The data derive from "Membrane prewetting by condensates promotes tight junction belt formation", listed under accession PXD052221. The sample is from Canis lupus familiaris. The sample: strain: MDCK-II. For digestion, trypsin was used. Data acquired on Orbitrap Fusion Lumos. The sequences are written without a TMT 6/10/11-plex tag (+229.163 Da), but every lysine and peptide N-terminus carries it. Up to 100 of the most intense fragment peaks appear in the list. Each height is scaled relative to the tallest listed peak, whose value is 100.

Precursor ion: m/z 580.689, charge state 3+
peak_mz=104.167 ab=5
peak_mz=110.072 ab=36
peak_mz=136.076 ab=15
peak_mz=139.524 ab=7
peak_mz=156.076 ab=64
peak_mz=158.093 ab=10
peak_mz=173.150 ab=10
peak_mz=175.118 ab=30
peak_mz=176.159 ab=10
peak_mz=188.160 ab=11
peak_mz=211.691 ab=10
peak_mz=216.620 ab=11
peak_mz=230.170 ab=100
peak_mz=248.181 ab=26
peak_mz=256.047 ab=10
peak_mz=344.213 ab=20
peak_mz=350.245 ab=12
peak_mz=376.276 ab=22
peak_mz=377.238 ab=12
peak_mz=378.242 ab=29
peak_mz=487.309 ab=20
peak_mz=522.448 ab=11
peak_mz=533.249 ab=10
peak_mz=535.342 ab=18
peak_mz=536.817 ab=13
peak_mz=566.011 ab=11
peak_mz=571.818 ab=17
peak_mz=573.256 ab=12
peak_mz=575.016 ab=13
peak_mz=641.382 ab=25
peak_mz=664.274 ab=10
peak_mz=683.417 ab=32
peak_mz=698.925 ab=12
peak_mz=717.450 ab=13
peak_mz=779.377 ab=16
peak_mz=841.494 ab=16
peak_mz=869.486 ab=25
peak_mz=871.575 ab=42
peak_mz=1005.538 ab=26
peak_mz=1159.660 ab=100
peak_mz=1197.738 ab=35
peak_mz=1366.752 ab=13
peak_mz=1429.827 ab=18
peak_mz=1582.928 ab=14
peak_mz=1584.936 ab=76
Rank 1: NLGKPTQPALSR (confidence 99%)
Modified residues: only the fixed ones
Formula: C71[13C]8H136N20[15N]2O21
Explained intensity: 32%
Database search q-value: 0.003
Observed mass: 1739.045 Da
Residues the ladder does not order: L2-K4, P5-T6, P8-A9, L10-S11
What each peak is: 158.093 y1-NH3, 175.118 y1, 230.170 intact tag, 344.213 b1, 535.342 b6^2+, 575.016 parent-NH3^3+, 683.417 b9^2+, 698.925 y11^2+, 869.486 y8, 871.575 b4, 1197.738 b7